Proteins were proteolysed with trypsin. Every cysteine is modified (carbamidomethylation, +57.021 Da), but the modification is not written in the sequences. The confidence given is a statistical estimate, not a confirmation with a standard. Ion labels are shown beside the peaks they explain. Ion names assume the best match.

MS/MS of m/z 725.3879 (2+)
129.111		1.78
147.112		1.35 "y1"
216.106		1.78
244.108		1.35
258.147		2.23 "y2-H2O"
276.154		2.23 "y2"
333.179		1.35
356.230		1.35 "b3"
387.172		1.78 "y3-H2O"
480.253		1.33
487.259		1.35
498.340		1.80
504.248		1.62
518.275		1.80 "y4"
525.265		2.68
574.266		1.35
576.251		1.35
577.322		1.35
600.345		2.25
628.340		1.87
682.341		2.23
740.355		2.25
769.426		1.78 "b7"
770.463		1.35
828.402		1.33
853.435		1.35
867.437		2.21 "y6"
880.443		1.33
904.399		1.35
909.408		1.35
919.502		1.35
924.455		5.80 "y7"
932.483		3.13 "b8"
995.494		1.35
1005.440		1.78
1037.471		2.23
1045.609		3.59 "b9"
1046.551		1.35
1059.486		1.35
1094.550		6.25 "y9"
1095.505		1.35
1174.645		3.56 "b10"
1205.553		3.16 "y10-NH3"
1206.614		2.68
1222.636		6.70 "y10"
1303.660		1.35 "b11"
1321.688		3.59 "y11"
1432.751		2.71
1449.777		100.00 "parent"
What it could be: {"KVQGIGWYLEEK": "99%"}
PTMs: none
Theoretical neutral mass: 1448.7664 Da
Precursor error: -3.5 ppm
Intensity explained: 75%
Order not shown by the fragments: G4-I5